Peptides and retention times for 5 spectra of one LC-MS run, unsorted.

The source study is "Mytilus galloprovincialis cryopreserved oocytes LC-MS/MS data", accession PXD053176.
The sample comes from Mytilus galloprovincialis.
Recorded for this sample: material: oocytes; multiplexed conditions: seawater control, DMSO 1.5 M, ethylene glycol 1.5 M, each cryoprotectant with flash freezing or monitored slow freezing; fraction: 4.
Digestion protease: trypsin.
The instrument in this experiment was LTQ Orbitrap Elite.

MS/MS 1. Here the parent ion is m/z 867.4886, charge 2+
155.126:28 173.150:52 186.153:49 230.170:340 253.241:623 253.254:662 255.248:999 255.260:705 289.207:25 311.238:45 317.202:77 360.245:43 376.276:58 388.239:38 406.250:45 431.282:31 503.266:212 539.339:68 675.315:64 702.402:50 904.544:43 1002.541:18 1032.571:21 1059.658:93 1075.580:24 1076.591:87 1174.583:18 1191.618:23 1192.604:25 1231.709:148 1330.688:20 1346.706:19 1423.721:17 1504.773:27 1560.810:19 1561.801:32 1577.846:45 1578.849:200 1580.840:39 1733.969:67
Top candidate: [TMT6plex]-SAN[Deamidated]GDK[TMT6plex]YYK[TMT6plex] - 0.99
Peak assignments: tag ion 230.170 | b3 503.266 | y6 1231.709 | y4 1059.658 | b1 317.202 | y2 539.339 | p 1733.969 | b5 675.315 | y1 376.276 | y3 702.402 | a2 360.245 | b2 388.239 | a1 289.207 | b6 1032.571
RT (min): 73.8

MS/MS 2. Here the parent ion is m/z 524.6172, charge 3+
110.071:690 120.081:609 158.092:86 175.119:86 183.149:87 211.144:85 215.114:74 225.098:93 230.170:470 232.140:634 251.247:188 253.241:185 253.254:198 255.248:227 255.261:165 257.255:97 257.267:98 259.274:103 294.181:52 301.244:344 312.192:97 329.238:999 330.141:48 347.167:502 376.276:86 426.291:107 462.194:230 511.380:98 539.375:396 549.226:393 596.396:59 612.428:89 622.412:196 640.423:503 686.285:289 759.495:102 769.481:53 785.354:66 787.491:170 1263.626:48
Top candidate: [TMT6plex]-VPLTFVHSN[Deamidated]DGR - 0.99
Peak assignments: b1 329.238 | Imm-H 110.071 | y2 232.140 | Imm-F 120.081 | b4 640.423 | y3 347.167 | tag ion 230.170 | b3 539.375 | y5 549.226 | a1 301.244 | y6 686.285 | y4 462.194 | b4-H2O 622.412 | b5 787.491 | b2 426.291 | a5 759.495 | a3 511.380 | int(PLT) 312.192 | int(HS) 225.098 | a4 612.428 | int(PL-CO) 183.149 | y1 175.119 | y1-NH3 158.092 | int(PL) 211.144 | y2-NH3 215.114 | y7 785.354 | b5-H2O 769.481 | int(PLT-H2O) 294.181 | y3-NH3 330.141
RT (min): 107.8

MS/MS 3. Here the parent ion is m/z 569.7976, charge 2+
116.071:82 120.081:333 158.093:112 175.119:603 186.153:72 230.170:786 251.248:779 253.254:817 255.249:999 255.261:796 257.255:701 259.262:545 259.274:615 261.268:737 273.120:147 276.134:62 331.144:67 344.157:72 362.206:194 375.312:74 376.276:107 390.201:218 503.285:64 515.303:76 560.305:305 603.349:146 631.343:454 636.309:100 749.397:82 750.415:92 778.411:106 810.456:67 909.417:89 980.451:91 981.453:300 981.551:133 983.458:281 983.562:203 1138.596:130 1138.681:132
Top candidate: [TMT6plex]-C[Carbamidomethyl]LGAFADR - 0.99
Peak assignments: tag ion 230.170 | y1 175.119 | b4 631.343 | Imm-F 120.081 | b3 560.305 | b1 390.201 | a1 362.206 | y2-NH3 273.120 | a4 603.349 | y1-NH3 158.093 | b5 778.411 | y6 636.309 | a5 750.415 | y7 749.397 | y3-NH3 344.157 | b2 503.285 | int(GAF) 276.134
RT (min): 90.7

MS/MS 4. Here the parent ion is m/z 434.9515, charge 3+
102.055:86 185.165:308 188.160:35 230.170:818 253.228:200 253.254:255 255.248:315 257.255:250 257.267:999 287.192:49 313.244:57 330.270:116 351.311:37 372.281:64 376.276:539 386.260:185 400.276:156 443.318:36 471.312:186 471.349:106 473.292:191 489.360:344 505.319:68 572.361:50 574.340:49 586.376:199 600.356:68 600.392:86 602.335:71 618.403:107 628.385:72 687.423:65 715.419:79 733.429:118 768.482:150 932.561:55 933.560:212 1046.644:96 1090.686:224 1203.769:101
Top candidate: VLK[TMT6plex]DELK[TMT6plex] - 0.99
Peak assignments: tag ion 230.170 | y1 376.276 | y2 489.360 | a2 185.165 | y5 1090.686 | int(LK[TMT6plex]D) 586.376 | y4 733.429 | y3 618.403 | y2-H2O 471.349 | y6 1203.769 | Imm-E 102.055 | y3-H2O 600.392 | y4-H2O 715.419 | int(K[TMT6plex]DE) 602.335
RT (min): 72.3

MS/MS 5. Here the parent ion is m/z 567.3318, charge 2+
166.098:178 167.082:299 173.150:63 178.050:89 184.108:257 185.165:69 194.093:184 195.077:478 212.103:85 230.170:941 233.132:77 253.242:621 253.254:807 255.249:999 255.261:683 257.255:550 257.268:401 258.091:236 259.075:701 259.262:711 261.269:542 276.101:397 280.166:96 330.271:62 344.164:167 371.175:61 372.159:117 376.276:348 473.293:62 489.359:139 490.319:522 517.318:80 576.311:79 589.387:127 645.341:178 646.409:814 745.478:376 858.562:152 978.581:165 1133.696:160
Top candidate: QM[Oxidation]IVGVNK[TMT6plex] - 0.99
Peak assignments: tag ion 230.170 | y4 646.409 | b2-NH3 259.075 | y2 490.319 | b2 276.101 | y5 745.478 | y1 376.276 | b2-H2O 258.091 | y6 858.562 | y3 589.387 | b3-NH3 372.159 | b2-CH4SO 212.103 | y2-NH3 473.293 | b3-H2O 371.175
RT (min): 68.4